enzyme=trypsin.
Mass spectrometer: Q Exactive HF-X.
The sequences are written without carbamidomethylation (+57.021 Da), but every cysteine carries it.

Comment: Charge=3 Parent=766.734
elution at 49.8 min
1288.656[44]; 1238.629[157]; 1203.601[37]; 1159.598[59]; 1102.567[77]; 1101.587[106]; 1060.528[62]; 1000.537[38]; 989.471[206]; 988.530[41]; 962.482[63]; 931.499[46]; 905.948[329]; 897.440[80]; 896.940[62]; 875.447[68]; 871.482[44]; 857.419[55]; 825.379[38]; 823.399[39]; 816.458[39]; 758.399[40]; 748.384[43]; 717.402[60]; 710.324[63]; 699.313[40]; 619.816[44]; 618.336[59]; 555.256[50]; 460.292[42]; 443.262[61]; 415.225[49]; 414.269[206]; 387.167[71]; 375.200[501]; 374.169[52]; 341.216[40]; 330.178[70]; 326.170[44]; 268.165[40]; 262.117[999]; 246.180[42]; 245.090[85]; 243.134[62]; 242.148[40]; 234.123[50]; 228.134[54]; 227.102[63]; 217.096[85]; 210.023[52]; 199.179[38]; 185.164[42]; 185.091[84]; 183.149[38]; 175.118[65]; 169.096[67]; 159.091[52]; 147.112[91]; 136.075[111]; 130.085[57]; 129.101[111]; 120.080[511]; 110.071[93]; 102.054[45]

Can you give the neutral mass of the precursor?
In daltons, 2297.180, from (m/z − 1.00728) × 3.

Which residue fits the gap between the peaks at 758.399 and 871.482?
Spacing 113.083 -> leucine or isoleucine (L/I), residue mass 113.084.

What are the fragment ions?
147.112 -> y_1, 246.180 -> y_2, 414.269 -> y_4, 758.399 -> y_7, 871.482 -> y_8, 1238.629 -> y_11, 619.816 -> y_11++, 748.384 -> y_14++, 857.419 -> y_16++, 905.948 -> y_17++, 962.482 -> y_18++, 262.117 -> b_2, 375.200 -> b_3, 129.101 -> y_1-H2O, 130.085 -> y_1-NH3, 896.940 -> y_17-H2O++, 897.440 -> y_17-NH3++, 245.090 -> b_2-NH3, 234.123 -> a_2, 169.096 -> int. PA, 185.091 -> int. PS, 228.134 -> int. NL, 243.134 -> int. EL, 268.165 -> int. PAV, 341.216 -> int. NLL, 387.167 -> int. PSMA, 102.054 -> immonium E, 110.071 -> immonium H, 120.080 -> immonium F

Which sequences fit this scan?
FNLLPSMASVHTELENTPAVK
Conf.: near certain, 99%

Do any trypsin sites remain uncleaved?
No site was missed.